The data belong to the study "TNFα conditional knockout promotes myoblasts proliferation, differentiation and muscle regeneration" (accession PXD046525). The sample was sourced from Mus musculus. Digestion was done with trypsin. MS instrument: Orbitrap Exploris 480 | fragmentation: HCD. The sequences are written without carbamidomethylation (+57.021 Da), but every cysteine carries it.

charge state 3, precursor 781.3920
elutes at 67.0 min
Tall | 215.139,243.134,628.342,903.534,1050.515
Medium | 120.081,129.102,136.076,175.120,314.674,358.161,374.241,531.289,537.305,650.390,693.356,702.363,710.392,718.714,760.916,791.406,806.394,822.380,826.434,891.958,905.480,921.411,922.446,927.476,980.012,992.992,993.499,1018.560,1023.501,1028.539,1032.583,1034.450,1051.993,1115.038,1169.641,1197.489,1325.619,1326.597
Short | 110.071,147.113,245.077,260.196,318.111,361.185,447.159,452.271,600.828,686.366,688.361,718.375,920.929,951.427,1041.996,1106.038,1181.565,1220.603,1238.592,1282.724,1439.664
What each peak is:
m/z 147.113: y1
m/z 260.196: y2
m/z 374.241: y3
m/z 537.305: y4
m/z 650.390: y5
m/z 903.534: y8
m/z 452.271: y8++
m/z 1032.583: y9
m/z 1169.641: y10
m/z 1282.724: y11
m/z 710.392: y12++
m/z 760.916: y13++
m/z 826.434: y14++
m/z 891.958: y15++
m/z 927.476: y16++
m/z 992.992: y17++
m/z 1050.515: y18++
m/z 1115.038: y19++
m/z 243.134: b2
m/z 358.161: b3
m/z 129.102: y1-H2O
m/z 1106.038: y19-H2O++
m/z 215.139: a2
m/z 245.077: ED internal
m/z 318.111: DMA internal
m/z 447.159: EDMA internal
m/z 110.071: imm. H
m/z 136.076: imm. Y
m/z 993.499: y17++ M+1
Best match: IEDMAMMTHLHEPGVLYNLK
Confidence in the match: good
Elemental formula: C103H164N26O30S3
Calculated mass: 2341.1269 Da
Error: +11.6 ppm
Matched intensity: 53%
Bond coverage: 17 of 19
Source protein: Myosin-8 (Myh8, P13542)
Organism: Mus musculus
Neutral mass: 2341.154 Da
Order not fixed by the main ion series: P13-V15